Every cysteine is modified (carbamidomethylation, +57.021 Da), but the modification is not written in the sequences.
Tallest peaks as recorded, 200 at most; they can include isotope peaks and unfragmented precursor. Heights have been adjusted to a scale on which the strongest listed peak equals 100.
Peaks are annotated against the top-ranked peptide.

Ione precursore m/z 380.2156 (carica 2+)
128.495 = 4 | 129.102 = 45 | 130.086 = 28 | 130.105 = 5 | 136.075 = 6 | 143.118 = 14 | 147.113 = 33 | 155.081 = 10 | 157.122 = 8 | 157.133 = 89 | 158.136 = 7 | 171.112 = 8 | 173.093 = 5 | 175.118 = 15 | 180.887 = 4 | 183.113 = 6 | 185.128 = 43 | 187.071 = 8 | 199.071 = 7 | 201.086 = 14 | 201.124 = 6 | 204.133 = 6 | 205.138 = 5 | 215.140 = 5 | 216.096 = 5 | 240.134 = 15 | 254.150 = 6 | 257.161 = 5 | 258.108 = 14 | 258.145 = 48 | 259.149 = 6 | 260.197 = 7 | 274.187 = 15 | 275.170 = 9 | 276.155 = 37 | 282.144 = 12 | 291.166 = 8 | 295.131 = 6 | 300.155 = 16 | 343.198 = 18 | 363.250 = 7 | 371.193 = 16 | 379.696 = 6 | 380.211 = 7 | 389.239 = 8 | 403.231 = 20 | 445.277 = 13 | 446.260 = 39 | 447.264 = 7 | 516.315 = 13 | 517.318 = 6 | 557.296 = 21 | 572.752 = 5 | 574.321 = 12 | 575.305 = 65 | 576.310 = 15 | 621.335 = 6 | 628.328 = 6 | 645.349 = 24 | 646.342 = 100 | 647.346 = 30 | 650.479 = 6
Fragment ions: 147.113: y1; 276.155: y2; 389.239: y3; 446.260: y4; 575.305: y5; 646.342: y6; 185.128: b2; 371.193: b4; 129.102: y1-H2O; 130.086: y1-NH3; 258.145: y2-H2O; 557.296: y5-H2O; 628.328: y6-H2O; 157.133: a2; 343.198: a4; 143.118: internal GI-CO; 171.112: internal GI; 173.093: internal AE-CO; 187.071: internal EG; 201.086: internal AE; 258.108: internal AEG; 282.144: internal EGI-H2O; 300.155: internal EGI; 130.105: y1-H2O M+1; 158.136: a2 M+1; 259.149: y2-H2O M+1; 447.264: y4 M+1; 576.310: y5 M+1; 647.346: y6 M+1
Best hit: LAEGIEK
Confidence: 0.99
PTMs: none; Elemental formula: C33H58N8O12; Theoretical neutral mass: 758.4174 Da; Intensity explained: 73%; Precursor neutral mass: 758.417 Da; Order not fixed by the main ion series: none

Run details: Digestion: trypsin. Recorded with HCD fragmentation (instrument: Q Exactive HF).